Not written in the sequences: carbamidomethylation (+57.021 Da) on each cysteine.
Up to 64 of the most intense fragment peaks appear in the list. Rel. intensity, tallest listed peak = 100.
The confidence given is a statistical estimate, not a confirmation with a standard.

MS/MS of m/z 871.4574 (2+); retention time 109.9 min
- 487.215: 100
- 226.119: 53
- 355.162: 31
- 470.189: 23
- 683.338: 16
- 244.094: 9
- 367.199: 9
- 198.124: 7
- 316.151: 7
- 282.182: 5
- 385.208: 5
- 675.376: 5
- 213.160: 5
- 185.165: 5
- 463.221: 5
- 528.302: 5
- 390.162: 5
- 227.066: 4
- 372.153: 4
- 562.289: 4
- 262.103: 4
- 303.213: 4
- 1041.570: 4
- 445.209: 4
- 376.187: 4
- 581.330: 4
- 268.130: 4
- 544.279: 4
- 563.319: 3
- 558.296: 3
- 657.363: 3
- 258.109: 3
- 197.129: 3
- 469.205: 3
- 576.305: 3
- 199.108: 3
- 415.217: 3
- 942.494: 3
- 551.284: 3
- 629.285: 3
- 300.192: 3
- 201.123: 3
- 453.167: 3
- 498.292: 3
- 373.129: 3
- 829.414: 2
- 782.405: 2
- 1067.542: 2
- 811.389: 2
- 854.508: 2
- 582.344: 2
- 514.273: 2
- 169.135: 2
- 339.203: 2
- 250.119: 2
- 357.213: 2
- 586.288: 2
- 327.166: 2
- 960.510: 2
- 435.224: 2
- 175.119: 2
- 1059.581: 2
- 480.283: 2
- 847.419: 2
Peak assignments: 262.103 y2 | 390.162 y3 | 487.215 y4 | 586.288 y5 | 683.338 y6 | 782.405 y7 | 1067.542 y10 | 213.160 b2 | 300.192 b3 | 528.302 b5 | 675.376 b6 | 960.510 b9 | 1059.581 b10 | 244.094 y2-H2O | 372.153 y3-H2O | 469.205 y4-H2O | 470.189 y4-NH3 | 282.182 b3-H2O | 657.363 b6-H2O | 942.494 b9-H2O | 1041.570 b10-H2O | 185.165 a2 | 169.135 internal VP-CO | 197.129 internal VP | 198.124 internal PQ-CO | 199.108 internal PT | 201.123 internal SL | 226.119 internal PQ | 258.109 internal QE | 316.151 internal SLD | 355.162 internal PQE | 376.187 internal LDF | 385.208 internal PTSV | 415.217 internal VSLD | 463.221 internal SLDF | 551.284 internal PVPQE | 581.330 internal PTSVPV
Best candidate: IVSLDFPTSVPVPQEN [0.99]
Modified residues: none | Calculated mass: 1740.8934 Da | Backbone bonds with an ion: 10 of 15 | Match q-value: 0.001 | Termini: one end was not made by the enzyme

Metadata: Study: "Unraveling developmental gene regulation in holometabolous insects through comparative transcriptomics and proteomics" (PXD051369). Taxon: Bombyx mori. Protease used: trypsin. Mass spectrometer: Orbitrap Exploris 480. Fragmentation method: HCD.